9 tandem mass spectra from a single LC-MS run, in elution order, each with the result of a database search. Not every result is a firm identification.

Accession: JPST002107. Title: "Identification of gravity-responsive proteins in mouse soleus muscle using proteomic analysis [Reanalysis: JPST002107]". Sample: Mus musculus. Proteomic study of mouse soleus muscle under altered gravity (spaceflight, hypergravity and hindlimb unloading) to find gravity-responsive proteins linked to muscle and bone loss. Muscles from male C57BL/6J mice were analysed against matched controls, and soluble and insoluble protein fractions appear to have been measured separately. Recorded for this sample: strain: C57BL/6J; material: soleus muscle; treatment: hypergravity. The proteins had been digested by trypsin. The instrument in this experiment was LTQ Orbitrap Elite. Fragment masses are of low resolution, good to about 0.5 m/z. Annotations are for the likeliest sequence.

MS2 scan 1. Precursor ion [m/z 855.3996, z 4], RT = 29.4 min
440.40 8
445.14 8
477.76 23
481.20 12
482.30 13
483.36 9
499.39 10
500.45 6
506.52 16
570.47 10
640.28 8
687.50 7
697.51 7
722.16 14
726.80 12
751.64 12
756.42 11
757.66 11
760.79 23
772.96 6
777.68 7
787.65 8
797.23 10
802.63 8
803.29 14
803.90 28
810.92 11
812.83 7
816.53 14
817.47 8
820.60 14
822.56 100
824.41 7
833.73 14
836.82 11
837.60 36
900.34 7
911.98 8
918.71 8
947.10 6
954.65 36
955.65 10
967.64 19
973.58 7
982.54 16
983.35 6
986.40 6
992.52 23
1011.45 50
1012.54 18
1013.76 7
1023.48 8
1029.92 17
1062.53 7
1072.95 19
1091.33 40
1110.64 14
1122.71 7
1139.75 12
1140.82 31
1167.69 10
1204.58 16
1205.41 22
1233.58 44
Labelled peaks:
m/z 687.50: y7
m/z 954.65: y10
m/z 477.76: y10 2+
m/z 1011.45: y11
m/z 506.52: y11 2+
m/z 570.47: y12 2+
m/z 445.14: b5
m/z 824.41: b10
m/z 1062.53: b24 2+
m/z 1140.82: b26 2+
m/z 1204.58: b27 2+
m/z 822.56: b28 3+
m/z 1091.33: y24 2+ or b25 2+
m/z 955.65: y10 iso1
m/z 1012.54: y11 iso1
Best hit: GNSGEPGAPGNKGDTGAKGEP[+15.9949]GATGVQGPP[+15.9949]GPAGEEGK
Match confidence: very low
Alternatives: GNSGEP[+15.9949]GAPGNKGDTGAKGEPGATGVQGPP[+15.9949]GPAGEEGK - very low; GNSGEPGAP[+15.9949]GNKGDTGAKGEPGATGVQGPP[+15.9949]GPAGEEGK - very low
Measured neutral mass: 3417.569 Da

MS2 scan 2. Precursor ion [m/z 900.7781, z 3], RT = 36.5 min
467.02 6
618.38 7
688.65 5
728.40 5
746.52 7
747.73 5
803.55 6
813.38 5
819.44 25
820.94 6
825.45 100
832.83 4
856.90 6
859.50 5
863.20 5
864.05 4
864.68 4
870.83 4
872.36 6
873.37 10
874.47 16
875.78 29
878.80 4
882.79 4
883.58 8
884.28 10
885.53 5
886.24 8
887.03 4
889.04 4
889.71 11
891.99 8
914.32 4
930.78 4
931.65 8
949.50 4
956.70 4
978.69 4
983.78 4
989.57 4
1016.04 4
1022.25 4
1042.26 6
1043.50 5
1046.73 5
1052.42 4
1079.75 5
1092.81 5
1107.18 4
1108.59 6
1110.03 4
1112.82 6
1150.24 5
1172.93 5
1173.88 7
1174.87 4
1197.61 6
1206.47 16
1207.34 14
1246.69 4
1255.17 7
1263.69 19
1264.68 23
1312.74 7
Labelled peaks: no ion series assigned
Best hit: no confident match
Measured neutral mass: 2699.312 Da

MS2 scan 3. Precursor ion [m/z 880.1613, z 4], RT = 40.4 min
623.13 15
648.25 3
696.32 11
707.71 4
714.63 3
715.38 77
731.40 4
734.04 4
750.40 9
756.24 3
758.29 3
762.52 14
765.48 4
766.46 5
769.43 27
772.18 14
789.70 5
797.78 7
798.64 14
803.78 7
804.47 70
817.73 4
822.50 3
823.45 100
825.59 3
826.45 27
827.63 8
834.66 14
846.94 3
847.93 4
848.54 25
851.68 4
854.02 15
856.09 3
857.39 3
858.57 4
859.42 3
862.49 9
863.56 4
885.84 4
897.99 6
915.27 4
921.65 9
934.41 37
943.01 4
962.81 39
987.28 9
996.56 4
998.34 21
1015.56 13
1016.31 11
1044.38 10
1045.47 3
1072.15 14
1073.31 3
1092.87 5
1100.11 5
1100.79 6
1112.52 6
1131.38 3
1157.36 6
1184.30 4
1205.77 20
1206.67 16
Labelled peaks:
m/z 715.38: y15 2+
m/z 934.41: y20 2+
m/z 962.81: y21 2+
m/z 998.34: y22 2+
m/z 1100.11: y24 2+
m/z 921.65: y31 3+
m/z 756.24: b8
m/z 762.52: b17 2+
m/z 826.45: b19 2+
m/z 987.28: b23 2+
m/z 857.39: y9-H2O
m/z 623.13: y20 3+ or y13 2+
Best hit: GAP[+15.9949]GDRGEAGPP[+15.9949]GPAGFAGPPGADGQP[+15.9949]GAKGEP[+15.9949]GDTGVK
Match confidence: very low
Alternatives: none in contention
Measured neutral mass: 3516.616 Da

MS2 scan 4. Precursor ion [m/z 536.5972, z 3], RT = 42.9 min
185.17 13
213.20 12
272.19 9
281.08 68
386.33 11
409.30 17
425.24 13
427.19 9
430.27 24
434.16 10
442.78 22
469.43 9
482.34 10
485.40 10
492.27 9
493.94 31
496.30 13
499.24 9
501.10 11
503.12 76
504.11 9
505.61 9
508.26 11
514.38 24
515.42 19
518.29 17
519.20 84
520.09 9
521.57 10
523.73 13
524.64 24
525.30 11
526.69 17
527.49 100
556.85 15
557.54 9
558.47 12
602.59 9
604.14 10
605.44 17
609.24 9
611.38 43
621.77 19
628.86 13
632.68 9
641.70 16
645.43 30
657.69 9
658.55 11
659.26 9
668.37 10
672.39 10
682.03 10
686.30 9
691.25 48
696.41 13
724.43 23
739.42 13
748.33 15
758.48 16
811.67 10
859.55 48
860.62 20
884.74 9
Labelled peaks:
m/z 425.24: y3
m/z 496.30: y4
m/z 611.38: y5
m/z 724.43: y6
m/z 427.19: y7 2+
m/z 691.25: y11 2+
m/z 442.78: b7 2+
m/z 556.85: b9 2+
m/z 499.24: b8 2+ or y12 3+
Best hit: LNVK[+57.0215]NEELDAMM[+15.9949]K
Match confidence: low
Alternatives: LNVK[+57.0215]NEELDAM[+15.9949]MK - very low; LNVKNE[+57.0215]ELDAM[+15.9949]MK - very low
Measured neutral mass: 1606.770 Da

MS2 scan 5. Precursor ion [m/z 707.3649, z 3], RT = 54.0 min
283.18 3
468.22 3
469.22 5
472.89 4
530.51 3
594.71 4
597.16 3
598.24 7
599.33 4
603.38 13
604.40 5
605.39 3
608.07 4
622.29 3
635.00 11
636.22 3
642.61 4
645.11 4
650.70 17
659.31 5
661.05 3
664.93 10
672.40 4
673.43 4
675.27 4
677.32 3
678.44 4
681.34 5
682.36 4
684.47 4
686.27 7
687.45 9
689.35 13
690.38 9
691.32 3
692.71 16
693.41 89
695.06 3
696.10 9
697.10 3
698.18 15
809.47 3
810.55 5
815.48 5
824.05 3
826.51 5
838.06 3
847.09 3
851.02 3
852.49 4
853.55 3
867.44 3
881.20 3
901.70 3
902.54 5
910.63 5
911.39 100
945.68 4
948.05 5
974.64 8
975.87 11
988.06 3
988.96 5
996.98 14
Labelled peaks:
m/z 673.43: y5
m/z 635.00: y10 2+
m/z 692.71: y11 2+
m/z 911.39: y15 2+
m/z 650.70: y16 3+
m/z 852.49: b7
Best hit: K[+43.0058]KPLNIDYMGEDQLREK
Match confidence: very low
Alternatives: KK[+43.0058]PLNIDYMGEDQLREK - very low
Measured neutral mass: 2119.073 Da

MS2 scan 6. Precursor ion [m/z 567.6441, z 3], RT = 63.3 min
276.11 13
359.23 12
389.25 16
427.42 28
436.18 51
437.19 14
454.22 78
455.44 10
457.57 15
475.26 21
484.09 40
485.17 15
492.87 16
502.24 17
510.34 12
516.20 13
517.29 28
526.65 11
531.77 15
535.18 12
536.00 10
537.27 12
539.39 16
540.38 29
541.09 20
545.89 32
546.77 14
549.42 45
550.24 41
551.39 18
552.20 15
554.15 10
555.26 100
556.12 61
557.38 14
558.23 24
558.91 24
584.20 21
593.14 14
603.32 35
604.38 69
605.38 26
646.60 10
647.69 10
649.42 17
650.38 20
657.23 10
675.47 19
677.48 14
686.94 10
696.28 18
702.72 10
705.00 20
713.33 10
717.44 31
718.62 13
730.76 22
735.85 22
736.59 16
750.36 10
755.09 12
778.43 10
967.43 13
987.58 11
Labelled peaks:
m/z 276.11: y2
m/z 389.25: y3
m/z 517.29: y4
m/z 604.38: y5
m/z 717.44: y6
m/z 436.18: b7 2+
m/z 492.87: b8 2+
m/z 549.42: b9 2+
m/z 593.14: b10 2+
m/z 713.33: b12 2+
m/z 605.38: y5 iso1
m/z 718.62: y6 iso1
Best hit: [+43.0058]-QLEEKEALISQLTR
Match confidence: low
Alternatives: QLEEK[+43.0058]EALISQLTR - very low
Measured neutral mass: 1699.910 Da

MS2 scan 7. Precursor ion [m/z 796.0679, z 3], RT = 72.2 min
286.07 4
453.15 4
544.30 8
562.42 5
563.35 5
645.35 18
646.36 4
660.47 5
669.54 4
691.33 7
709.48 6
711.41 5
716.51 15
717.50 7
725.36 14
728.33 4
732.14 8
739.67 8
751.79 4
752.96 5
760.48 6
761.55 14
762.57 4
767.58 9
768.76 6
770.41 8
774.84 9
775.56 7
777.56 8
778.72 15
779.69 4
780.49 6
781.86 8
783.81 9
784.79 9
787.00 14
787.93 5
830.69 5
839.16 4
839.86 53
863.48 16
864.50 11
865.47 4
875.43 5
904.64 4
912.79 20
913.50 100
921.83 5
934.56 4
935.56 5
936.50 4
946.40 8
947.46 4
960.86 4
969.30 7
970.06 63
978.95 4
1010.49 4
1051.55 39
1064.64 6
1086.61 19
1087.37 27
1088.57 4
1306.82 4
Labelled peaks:
m/z 732.14: y15 2+
m/z 767.58: y16 2+
m/z 839.86: y18 2+
m/z 912.79: y19 2+
m/z 1086.61: y22 2+
m/z 286.07: b3
m/z 562.42: b5
m/z 709.48: b6
m/z 777.56: b15 2+
m/z 787.00: y17-H2O 2+
m/z 544.30: b5-H2O
m/z 691.33: b6-H2O
Best hit: TLAYLFSGAQTAEAEASSGGAAK[+57.0215]K
Match confidence: very low
Alternatives: TLAYLFSGAQTAE[+57.0215]AEASSGGAAKK - very low
Measured neutral mass: 2385.182 Da

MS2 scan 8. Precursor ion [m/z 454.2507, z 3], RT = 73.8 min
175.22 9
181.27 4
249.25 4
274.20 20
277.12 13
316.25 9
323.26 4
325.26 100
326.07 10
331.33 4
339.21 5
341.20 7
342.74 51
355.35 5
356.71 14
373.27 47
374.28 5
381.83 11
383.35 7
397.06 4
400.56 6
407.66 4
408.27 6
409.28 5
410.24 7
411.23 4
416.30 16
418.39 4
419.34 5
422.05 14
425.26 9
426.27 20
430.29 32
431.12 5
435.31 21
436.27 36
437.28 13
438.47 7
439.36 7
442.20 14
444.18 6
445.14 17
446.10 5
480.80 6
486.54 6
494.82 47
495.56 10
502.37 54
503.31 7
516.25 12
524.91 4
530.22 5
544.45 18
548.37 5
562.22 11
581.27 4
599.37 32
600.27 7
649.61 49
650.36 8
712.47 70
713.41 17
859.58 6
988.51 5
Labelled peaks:
m/z 175.22: y1
m/z 274.20: y2
m/z 373.27: y3
m/z 502.37: y4
m/z 649.61: y5
m/z 325.26: y5 2+
m/z 381.83: y6 2+
m/z 435.31: y10 3+
m/z 599.37: b5
m/z 712.47: b6
m/z 356.71: b6 2+
m/z 859.58: b7
m/z 430.29: b7 2+
m/z 988.51: b8
m/z 494.82: b8 2+
m/z 544.45: b9 2+
m/z 355.35: y3-H2O
m/z 316.25: y5-H2O 2+
m/z 374.28: y3 iso1
m/z 503.31: y4 iso1
m/z 600.27: b5 iso1
m/z 713.41: b6 iso1
Best hit: GFH[+57.0215]SLIFEVVR
Match confidence: low
Alternatives: [+57.0215]-GFHSLIFEVVR - very low
Measured neutral mass: 1359.730 Da

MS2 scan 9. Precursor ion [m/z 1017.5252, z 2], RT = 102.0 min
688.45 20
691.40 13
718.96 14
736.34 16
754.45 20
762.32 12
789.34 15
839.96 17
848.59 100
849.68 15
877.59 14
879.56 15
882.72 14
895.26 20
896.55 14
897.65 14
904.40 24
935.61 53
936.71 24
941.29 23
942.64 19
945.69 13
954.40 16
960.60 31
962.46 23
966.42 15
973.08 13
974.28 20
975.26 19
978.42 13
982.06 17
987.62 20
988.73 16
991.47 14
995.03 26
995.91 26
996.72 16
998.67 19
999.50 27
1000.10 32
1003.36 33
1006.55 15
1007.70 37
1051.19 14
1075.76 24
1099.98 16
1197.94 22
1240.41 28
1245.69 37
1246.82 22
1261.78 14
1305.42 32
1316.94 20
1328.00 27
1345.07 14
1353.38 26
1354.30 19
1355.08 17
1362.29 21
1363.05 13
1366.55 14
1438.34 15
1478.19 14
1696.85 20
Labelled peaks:
m/z 960.60: y8
m/z 1075.76: y9
m/z 1245.69: y11
m/z 1316.94: y12
m/z 789.34: b7
m/z 942.64: y8-H2O or b9-NH3
m/z 1246.82: y11 iso1
Best hit: NLTEEMAGLDETIAK[+57.0215]LTK
Match confidence: very low
Alternatives: NLTEEMAGLDE[+57.0215]TIAKLTK - very low
Measured neutral mass: 2033.036 Da